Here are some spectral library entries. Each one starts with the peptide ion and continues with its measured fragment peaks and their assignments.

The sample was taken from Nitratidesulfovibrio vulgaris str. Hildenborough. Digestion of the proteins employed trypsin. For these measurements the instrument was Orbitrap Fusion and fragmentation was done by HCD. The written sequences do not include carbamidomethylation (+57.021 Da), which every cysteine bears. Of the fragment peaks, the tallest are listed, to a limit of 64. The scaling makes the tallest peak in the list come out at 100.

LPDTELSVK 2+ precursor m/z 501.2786
122.8416: 1
129.1028: 8 = y1-H2O
130.0867: 6 = y1-NH3
146.1902: 1
147.1135: 14 = y1
173.4809: 9
176.8875: 1
183.1501: 7 = a2
185.0929: 8 = internal PD-CO
199.1817: 6
211.1444: 3 = b2
213.0877: 18 = internal PD
218.3883: 1
227.1764: 6
231.0982: 1 = internal TE
246.1823: 6 = y2
296.1245: 1 = internal PDT-H2O
314.1359: 5 = internal PDT
326.1714: 1 = b3
328.1144: 2 = internal DTE-H2O
333.2141: 11 = y3
346.1255: 3 = internal DTE
413.2038: 1
415.1481: 1
425.1677: 4
426.7291: 1
431.2146: 1 = internal TELS
435.7337: 16 = y8-H2O++
443.1784: 7 = internal PDTE
444.7389: 100 = y8++
446.2993: 12 = y4
459.2116: 1 = internal DTEL
460.2276: 4
495.1748: 1
528.2308: 1
528.2701: 3 = a5
538.2504: 1 = b5-H2O
556.2634: 7 = b5
575.2567: 1
575.3420: 7 = y5
576.2597: 3
625.2855: 5
627.3018: 1
643.2965: 4 = internal PDTELS
658.3821: 2 = y6-H2O
674.3235: 1
675.3269: 5
676.3903: 33 = y6
724.3553: 5
773.3990: 7
791.4178: 67 = y7
802.4402: 1
870.4619: 4 = y8-H2O
888.4722: 46 = y8
Confidence: confident

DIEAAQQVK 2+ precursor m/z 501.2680
101.0714: 3 = immonium Q
102.0554: 2 = immonium E
129.1029: 1 = y1-H2O
130.0869: 3 = y1-NH3
141.1028: 3
147.1134: 6 = y1
155.0822: 1
156.1026: 4
173.4771: 6
175.1198: 2
183.0772: 2
183.1137: 5
185.1657: 4
200.1038: 3 = internal AQ
201.1243: 100 = a2
229.1192: 21 = b2
244.0940: 2
246.1818: 3 = y2
257.1255: 3 = internal QQ
271.1415: 4 = internal AAQ
278.6589: 2 = y5-NH3++
287.1722: 2 = y5++
289.1629: 3
311.1357: 1
328.1632: 3 = internal AQQ
356.2311: 4 = y3-H2O
357.2142: 5 = y3-NH3
358.1620: 5 = b3
374.2417: 7 = y3
378.6864: 2
382.1736: 4
399.2005: 5 = internal AAQQ
400.1852: 3 = internal EAAQ
418.2068: 2
484.2908: 2 = y4-H2O
485.2733: 5 = y4-NH3
498.2691: 2
510.2345: 3
528.2416: 3
531.2908: 3
556.3109: 2 = y5-NH3
573.3383: 15 = y5
644.3755: 24 = y6
646.3194: 5
660.3348: 2
755.4075: 9 = y7-H2O
757.3515: 3
773.4186: 41 = y7
789.3785: 6
888.4449: 2
889.4048: 7
Confidence: confident

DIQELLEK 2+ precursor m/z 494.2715
104.7651: 3
104.8272: 4
110.3465: 3
110.3509: 3
110.3620: 3
110.3799: 4
116.4077: 3
116.4635: 4
116.4846: 4
122.9930: 4
130.0864: 5 = y1-NH3
130.1083: 4
130.2907: 4
136.0762: 5
137.8743: 4
137.9541: 4
138.0957: 4
146.4446: 4
147.1133: 7 = y1
155.6664: 4
165.8443: 4
165.9148: 3
173.4772: 78
177.0848: 3
177.1061: 4
189.5075: 4
189.5957: 3
199.1811: 6
201.1244: 100 = a2
203.2855: 4
203.4000: 4
218.5845: 4
235.7624: 5
236.0607: 4
255.0003: 4
255.1062: 3
258.1093: 7 = internal QE
258.1460: 4 = y2-H2O
276.1566: 7 = y2
277.0555: 4
277.2627: 4
290.9118: 4
329.2669: 4
329.4739: 5
361.5761: 4
364.4390: 4
371.1910: 5 = internal IQE
389.2411: 13 = y3
439.4719: 3
491.9227: 4
502.3258: 8 = y4
551.7587: 3
584.0686: 4
593.9587: 4
609.3116: 5
620.0762: 4
631.3688: 14 = y5
709.1161: 4
710.7688: 4
741.4194: 6 = y6-H2O
742.4045: 19 = y6-NH3
759.4293: 25 = y6
761.3997: 6
869.8118: 4
Confidence: confident

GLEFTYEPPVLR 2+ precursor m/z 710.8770
102.0555: 5 = immonium E
104.5880: 2
104.6194: 1
110.1657: 2
116.2013: 1
116.2132: 1
120.0814: 5 = immonium F
136.0764: 7 = immonium Y
137.6024: 1
137.6240: 1
143.1185: 24 = a2
155.3671: 1
171.1137: 26 = b2
173.4723: 3
173.4814: 23
175.1200: 6 = y1
202.8887: 1
202.9462: 1
203.0161: 1
203.0504: 1
218.2604: 1
231.1129: 1 = internal FT-H2O
235.3040: 1
235.3357: 1
237.1244: 1 = internal TY-CO
249.1250: 7 = internal FT
254.4908: 1
259.1088: 4 = internal EF-H2O
265.1199: 1 = internal TY
276.2331: 1
277.1198: 3 = internal EF
288.2047: 2 = y2
291.1930: 3
293.1147: 2 = internal YE
300.1569: 14 = b3
300.7247: 1
300.7811: 1
328.6597: 1
342.1465: 3
360.1567: 5
397.7433: 1
407.2682: 1 = internal PPVL
425.2779: 1
448.2316: 1
484.3267: 3 = y4
521.3478: 4
523.2230: 2
552.3014: 2 = y9-H2O++
564.3521: 7 = y5-NH3
581.3259: 1
581.3800: 100 = y5
581.4351: 2
621.5247: 1
665.3288: 1
692.4109: 4 = y6-H2O
873.4862: 42 = y7
930.5054: 1
956.5140: 1
962.5453: 1
974.5348: 40 = y8
1103.6007: 1 = y9-H2O
1121.6029: 24 = y9
1250.6455: 4 = y10
1390.0221: 1
Confidence: confident

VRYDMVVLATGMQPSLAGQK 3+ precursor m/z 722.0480
101.0714: 6 = immonium Q
104.0532: 8 = immonium M
110.4128: 6
116.4433: 6
120.0813: 6
123.0027: 6
129.1028: 13 = y1-H2O
137.8941: 7
146.3787: 8
147.1133: 6 = y1
155.6931: 6
173.4746: 42
173.4841: 38
186.0880: 15 = internal GQ
255.1096: 8
276.7464: 7
288.2045: 8
298.1040: 6
301.3357: 5
332.1931: 16 = y3
353.2492: 6
355.2641: 27
356.2678: 30
361.4463: 7
369.1772: 6
369.2459: 7
371.2598: 22
373.2389: 6
373.2747: 6
387.1892: 7
387.2552: 6
391.2505: 8 = a3
397.1736: 6
403.2308: 17 = y4
415.1830: 8
516.3165: 6 = y5
622.7014: 5
700.4022: 100 = y7
702.3196: 6
764.3788: 46 = b6
796.9630: 5
810.4548: 6 = y8-H2O
811.4365: 21 = y8-NH3
829.5192: 22
830.5253: 27
835.4568: 6 = a7
863.4471: 72 = b7
887.5368: 7
895.5060: 8
921.4731: 6
928.5862: 20
929.5905: 39
959.5052: 8 = y9
961.4937: 6
976.5297: 26 = b8
986.6002: 15
1016.5225: 21 = y10
1028.6571: 14
1047.5699: 19 = b9
1057.6385: 15
1118.5826: 6
1148.6089: 6 = b10
1188.6219: 7
1205.6521: 11
Confidence: confident